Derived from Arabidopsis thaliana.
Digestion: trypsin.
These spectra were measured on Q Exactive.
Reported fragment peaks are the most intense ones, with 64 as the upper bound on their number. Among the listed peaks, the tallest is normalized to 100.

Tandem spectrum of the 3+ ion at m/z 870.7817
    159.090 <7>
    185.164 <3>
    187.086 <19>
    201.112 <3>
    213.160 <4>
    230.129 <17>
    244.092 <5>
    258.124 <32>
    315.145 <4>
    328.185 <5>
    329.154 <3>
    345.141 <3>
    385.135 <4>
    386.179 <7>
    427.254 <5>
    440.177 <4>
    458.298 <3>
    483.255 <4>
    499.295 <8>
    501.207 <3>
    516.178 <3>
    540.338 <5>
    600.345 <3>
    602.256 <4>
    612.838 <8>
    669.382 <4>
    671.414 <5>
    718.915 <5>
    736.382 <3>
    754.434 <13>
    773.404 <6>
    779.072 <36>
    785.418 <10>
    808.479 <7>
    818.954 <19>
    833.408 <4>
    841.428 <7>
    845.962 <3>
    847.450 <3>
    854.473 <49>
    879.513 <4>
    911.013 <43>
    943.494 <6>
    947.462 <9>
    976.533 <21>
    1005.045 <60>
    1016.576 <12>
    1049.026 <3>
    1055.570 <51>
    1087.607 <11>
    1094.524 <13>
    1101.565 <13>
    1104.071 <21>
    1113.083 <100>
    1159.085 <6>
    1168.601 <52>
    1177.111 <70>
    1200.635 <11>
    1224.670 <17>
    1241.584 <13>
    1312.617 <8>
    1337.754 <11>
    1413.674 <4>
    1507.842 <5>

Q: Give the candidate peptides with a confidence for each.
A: {"AWQDTGMLAEAVLHAHAHGRPTLK": "99%"}

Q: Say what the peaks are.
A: 458.298 y4, 671.414 y6, 808.479 y7, 879.513 y8, 1016.576 y9, 1087.607 y10, 1224.670 y11, 612.838 y11^2, 1337.754 y12, 669.382 y12^2, 718.915 y13^2, 754.434 y14^2, 818.954 y15^2, 854.473 y16^2, 911.013 y17^2, 976.533 y18^2, 1005.045 y19^2, 1055.570 y20^2, 1113.083 y21^2, 1177.111 y22^2, 258.124 b2, 386.179 b3, 501.207 b4, 602.256 b5, 845.962 y16-NH3^2, 1104.071 y21-H2O^2, 1168.601 y22-NH3^2, 230.129 a2, 185.164 internal VL-CO, 213.160 internal VL, 244.092 internal QD, 315.145 internal WQ, 345.141 internal QDT, 159.090 W immonium

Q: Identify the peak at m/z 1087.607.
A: The ion y10 gives the peak at m/z 1087.607; it corresponds to the last 10 residues (AHAHGRPTLK), charge 1+.

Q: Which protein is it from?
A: Transducin/WD40 repeat-like superfamily protein (TWD40-2, F4KIH8), residues 1101 to 1124; the same sequence is also encoded elsewhere (other genes: 6).

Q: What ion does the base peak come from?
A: Identity of m/z 1113.083: y21^2 - the last 21 residues (DTGMLAEAVLHAHAHGRPTLK), charge 2+.

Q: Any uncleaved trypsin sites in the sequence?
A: It has none.